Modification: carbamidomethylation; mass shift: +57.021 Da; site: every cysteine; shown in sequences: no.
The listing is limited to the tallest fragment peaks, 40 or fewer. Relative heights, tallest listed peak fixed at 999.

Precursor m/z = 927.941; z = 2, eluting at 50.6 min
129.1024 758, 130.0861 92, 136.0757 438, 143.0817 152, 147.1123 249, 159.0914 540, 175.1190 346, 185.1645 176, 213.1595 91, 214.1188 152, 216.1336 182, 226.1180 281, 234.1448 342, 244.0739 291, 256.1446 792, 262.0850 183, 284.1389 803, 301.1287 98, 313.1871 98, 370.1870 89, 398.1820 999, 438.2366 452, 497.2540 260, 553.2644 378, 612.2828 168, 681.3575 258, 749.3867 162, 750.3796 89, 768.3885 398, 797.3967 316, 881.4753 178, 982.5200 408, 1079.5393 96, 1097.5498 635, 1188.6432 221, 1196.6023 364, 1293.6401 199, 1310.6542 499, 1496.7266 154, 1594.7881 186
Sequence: [+43.0058]-SMPWNVDTLSKDGFSK
Probability correct: 0.99
Not ruled out: none
Molecular formula: C81H123N21O27S; Source protein: Hsp90 co-chaperone Cdc37 (CDC37, Q16543); Taxon: Homo sapiens
Peak annotations:
129.1024,y(1)-H2O
130.0861,y(1)-NH3
147.1123,y(1)
159.0914,imm W
214.1188,int(NV)
216.1336,y(2)-H2O
234.1448,y(2)
244.0739,b(2)-H2O
256.1446,int(PW-CO)
262.0850,b(2)
284.1389,int(PW)
301.1287,int(WN)
398.1820,int(PWN)
438.2366,y(4)
497.2540,int(PWNV)
553.2644,y(5)
681.3575,y(6)
750.3796,y(7)-H2O
768.3885,y(7)
797.3967,y(14)++
881.4753,y(8)
982.5200,y(9)
1079.5393,y(10)-H2O
1097.5498,y(10)
1196.6023,y(11)
1293.6401,y(12)-NH3
1310.6542,y(12)
1496.7266,y(13)

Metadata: Sample from Homo sapiens. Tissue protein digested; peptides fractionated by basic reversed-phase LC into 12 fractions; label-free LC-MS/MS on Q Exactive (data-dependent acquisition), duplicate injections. Sample conditions: material: lung tissue; clinical group: lung squamous cell carcinoma tumor; method: label-free LC-MS/MS, Q Exactive, basic reversed-phase fractionation; fraction: bRPLC fraction 02. Digestion protease: trypsin. Spectra were acquired by HCD fragmentation.